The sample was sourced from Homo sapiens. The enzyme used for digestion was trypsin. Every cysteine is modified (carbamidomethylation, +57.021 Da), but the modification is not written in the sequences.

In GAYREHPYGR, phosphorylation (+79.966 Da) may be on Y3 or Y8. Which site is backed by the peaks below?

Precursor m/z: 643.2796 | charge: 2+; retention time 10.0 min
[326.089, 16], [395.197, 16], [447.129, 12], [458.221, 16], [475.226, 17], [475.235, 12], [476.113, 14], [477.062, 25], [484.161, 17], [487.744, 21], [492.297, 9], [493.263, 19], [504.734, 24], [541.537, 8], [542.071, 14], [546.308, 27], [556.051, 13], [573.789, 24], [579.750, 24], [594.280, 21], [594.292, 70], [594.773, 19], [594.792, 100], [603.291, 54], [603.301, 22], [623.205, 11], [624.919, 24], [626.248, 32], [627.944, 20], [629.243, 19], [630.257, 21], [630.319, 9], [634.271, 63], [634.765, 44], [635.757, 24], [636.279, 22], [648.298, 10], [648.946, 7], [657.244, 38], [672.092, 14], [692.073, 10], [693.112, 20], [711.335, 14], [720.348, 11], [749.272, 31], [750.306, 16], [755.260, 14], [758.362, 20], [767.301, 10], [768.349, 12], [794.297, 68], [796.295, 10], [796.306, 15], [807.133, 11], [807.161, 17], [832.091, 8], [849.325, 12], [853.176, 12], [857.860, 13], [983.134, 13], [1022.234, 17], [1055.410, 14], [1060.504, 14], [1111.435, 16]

The peptide is GAY(ph)REHPYGR, with the modification on Y3. The observation of b5 at 657.244, y6 at 758.362 and b6 at 794.297 is consistent with Y3 and inconsistent with Y8.

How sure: 0.99
Fragment annotation:
* 395.197 = y3
* 475.226 = y4-NH3
* 594.292 = precursor-H3PO4^2
* 594.792 = precursor-H3PO4^2 iso1
* 629.243 = a5
* 634.271 = precursor-H2O^2
* 634.765 = precursor-NH3^2
* 657.244 = b5
* 758.362 = y6
* 794.297 = b6
* 1111.435 = b9